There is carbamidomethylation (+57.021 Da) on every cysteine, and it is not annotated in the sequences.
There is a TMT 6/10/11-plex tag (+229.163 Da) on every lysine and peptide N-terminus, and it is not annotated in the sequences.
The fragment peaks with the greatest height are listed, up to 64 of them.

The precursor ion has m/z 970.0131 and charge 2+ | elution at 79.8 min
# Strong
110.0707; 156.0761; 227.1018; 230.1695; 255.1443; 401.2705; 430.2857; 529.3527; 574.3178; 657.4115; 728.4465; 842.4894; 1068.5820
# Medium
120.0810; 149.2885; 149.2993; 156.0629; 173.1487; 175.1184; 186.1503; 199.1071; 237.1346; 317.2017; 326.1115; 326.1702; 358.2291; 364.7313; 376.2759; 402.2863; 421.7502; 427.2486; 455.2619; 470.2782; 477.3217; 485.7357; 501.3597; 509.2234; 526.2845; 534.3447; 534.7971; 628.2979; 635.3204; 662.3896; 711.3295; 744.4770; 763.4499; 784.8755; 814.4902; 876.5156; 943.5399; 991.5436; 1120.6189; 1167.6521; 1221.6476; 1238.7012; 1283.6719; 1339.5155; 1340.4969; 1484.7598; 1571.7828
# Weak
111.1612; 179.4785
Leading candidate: SLVQANPEVAMDSIVH (very high, 99%)
Molecular formula: C81[13C]4H140N21[15N]O27S; Mass error: +1.7 ppm; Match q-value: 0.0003; Protein's organism: Mus musculus
Explained peaks: 842.4894: b6, 156.0761: y1, 230.1695: whole tag, 728.4465: b5, 529.3527: b3, 657.4115: b4, 430.2857: b2, 227.1018: int PE, 255.1443: y2, 110.0707: imm H, 1068.5820: b8, 326.1702: int PEV, 1167.6521: b9, 402.2863: a2, 317.2017: b1, 1238.7012: b10, 1571.7828: b13, 237.1346: y2-H2O, 814.4902: a6, 199.1071: int PE-CO, 501.3597: a3, 455.2619: y4, 1484.7598: b12

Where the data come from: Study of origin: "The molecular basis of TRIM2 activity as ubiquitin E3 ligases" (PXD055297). Organisms in this study: Homo sapiens and Mus musculus. Recorded for this sample: method: TMT isobaric labelling, high pH reversed-phase fractionation, nanoLC-MS/MS DDA; fraction: fraction 10. The digest was prepared with trypsin. MS/MS fragmentation: HCD.